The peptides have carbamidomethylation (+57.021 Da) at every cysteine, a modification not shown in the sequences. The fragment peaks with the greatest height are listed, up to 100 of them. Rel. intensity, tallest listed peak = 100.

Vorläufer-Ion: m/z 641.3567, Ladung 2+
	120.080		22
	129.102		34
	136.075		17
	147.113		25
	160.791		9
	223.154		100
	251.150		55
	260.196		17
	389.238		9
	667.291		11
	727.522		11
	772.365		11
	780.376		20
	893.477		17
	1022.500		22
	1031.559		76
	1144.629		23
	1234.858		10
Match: HISDVDILELK - 0.99
Elemental formula: C57H96N14O19; Precursor error: +1.0 ppm; Matched intensity: 81%; Backbone bonds with an ion: 6 of 10; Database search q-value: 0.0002; Protein match: Protein simr-1 (simr-1, O01477); Taxon: Caenorhabditis elegans; Stretches of unproven order: S3-I7
Peak labels:
y1: 147.113
y2: 260.196
y3: 389.238
y9: 1031.559
y10: 1144.629
b2: 251.150
b7: 780.376
b8: 893.477
b9: 1022.500
y1-H2O: 129.102
a2: 223.154

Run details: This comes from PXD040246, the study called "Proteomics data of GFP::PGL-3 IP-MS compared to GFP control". The sample under study is from Caenorhabditis elegans. Immunoprecipitation-mass spectrometry was used to identify protein components of PGL granules in heat-stressed Caenorhabditis elegans embryos. GFP::PGL-3 was pulled down with GFP-Trap beads from extracts of embryos grown at 26 °C and compared with a GFP-only control pull-down. The proteins were cleaved with trypsin. MS/MS on Orbitrap Exploris 480, fragmentation by HCD.